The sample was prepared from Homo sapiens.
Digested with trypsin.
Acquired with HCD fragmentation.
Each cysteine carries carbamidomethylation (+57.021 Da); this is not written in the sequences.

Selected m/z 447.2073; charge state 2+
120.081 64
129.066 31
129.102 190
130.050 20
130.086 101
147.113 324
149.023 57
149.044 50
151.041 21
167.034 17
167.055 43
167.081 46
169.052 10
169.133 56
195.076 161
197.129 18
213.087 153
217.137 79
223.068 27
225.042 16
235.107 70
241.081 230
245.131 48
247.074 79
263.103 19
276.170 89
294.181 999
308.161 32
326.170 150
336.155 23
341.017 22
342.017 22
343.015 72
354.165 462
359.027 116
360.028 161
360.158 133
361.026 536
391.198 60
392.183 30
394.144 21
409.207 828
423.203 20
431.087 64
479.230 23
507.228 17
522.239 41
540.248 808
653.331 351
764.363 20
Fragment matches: 147.11: y1 +K, 294.18: y2 +F, 409.21: y3 +D, 540.25: y4 +M, 653.33: y5 +L, 241.08: b2 +(-17.03)-QE, 354.17: b3 +L, 129.10: y1-H2O, 130.09: y1-NH3, 276.17: y2-H2O, 391.20: y3-H2O, 392.18: y3-NH3, 522.24: y4-H2O, 764.36: y6-H2O, 223.07: b2-H2O, 336.16: b3-H2O, 213.09: a2, 326.17: a3, 217.14: int LM-CO, 235.11: int DF-CO, 245.13: int LM, 247.07: int MD, 263.10: int DF, 360.16: int LMD, 394.14: int MDF, 507.23: int LMDF, 120.08: Imm-F
Possible identities:
1. (-17.03)-QELMDFK (confident, 99%)
Mods: cyclisation to pyroglutamate on the N-terminus | Monoisotopic mass: 892.4001 Da | Explained intensity: 77% | Measured neutral mass: 892.400 Da | Residues whose order the peaks leave open: Q1-E2